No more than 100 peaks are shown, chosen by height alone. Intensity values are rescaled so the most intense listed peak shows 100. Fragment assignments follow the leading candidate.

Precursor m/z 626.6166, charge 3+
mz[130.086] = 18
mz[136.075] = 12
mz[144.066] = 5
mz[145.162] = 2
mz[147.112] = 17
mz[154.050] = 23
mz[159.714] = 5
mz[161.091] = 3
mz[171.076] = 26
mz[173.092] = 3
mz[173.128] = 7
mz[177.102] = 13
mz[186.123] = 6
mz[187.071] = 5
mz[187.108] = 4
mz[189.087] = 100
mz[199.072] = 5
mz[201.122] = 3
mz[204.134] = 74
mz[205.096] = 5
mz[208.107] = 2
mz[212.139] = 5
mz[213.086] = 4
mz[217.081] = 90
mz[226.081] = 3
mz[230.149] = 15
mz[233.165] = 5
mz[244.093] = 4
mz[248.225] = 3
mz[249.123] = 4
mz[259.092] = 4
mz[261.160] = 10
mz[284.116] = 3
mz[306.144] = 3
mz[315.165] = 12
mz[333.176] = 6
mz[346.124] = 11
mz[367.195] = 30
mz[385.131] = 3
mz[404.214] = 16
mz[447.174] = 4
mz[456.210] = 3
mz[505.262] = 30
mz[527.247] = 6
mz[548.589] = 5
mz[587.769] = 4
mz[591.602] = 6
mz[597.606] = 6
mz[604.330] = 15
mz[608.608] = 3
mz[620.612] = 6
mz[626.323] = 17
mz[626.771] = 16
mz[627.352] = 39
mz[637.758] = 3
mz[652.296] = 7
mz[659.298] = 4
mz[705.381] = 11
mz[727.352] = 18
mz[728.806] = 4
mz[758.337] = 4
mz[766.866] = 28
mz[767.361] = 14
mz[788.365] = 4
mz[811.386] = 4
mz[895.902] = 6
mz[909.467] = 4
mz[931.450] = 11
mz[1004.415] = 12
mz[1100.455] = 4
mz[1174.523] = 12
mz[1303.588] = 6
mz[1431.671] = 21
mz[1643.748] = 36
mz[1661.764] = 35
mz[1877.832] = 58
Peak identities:
  130.086 y1-NH3
  147.112 y1
  173.092 internal TA
  173.128 internal TV-CO
  177.102 internal GF-CO
  186.123 y2-H2O
  187.071 internal EG
  187.108 y2-NH3
  189.087 a2
  199.072 b2-H2O
  201.122 internal TV
  204.134 y2
  205.096 internal GF
  212.139 internal TK-H2O
  217.081 b2
  226.081 internal EN-H2O
  230.149 internal TK
  244.093 internal EN
  249.123 internal FT
  259.092 internal EE
  306.144 internal GFT
  315.165 y3-H2O
  333.176 y3
  346.124 b3
  404.214 y4
  447.174 b4
  505.262 y5
  587.769 y11++
  597.606 y16+++
  604.330 y6
  620.612 precursor-H2O+++
  637.758 b11++
  652.296 y12++
  705.381 y7
  728.806 b13-H2O++
  766.866 y14++
  767.361 y14++ iso1
  895.902 y16++
  909.467 y9
  1174.523 y11
  1303.588 y12
  1431.671 y13
  1643.748 y15-H2O
  1661.764 y15
  1877.832 precursor
Proposed sequence: SEETKENEGFTVTAEGK and a sodium ion in place of a proton (+21.982 Da), position not fixed by the fragments 90%
Measured neutral mass: 1876.828 Da

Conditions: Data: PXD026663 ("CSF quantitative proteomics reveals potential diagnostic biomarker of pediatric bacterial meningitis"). The sample was sourced from Homo sapiens. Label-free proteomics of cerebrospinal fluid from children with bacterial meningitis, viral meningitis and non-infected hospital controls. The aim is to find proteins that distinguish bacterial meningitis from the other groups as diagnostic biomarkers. CSF 50 ul, RapigestSF denaturation, DTT reduction, IAM alkylation, overnight trypsin digestion, desalting; nanoLC (EASY-nLC 1000) Q Exactive Plus, 120 min gradient, DDA HCD. Experimental condition: material: cerebrospinal fluid. The peptides result from digestion with trypsin. Processing: isotope clusters collapsed and converted to charge 1; other peaks left as measured.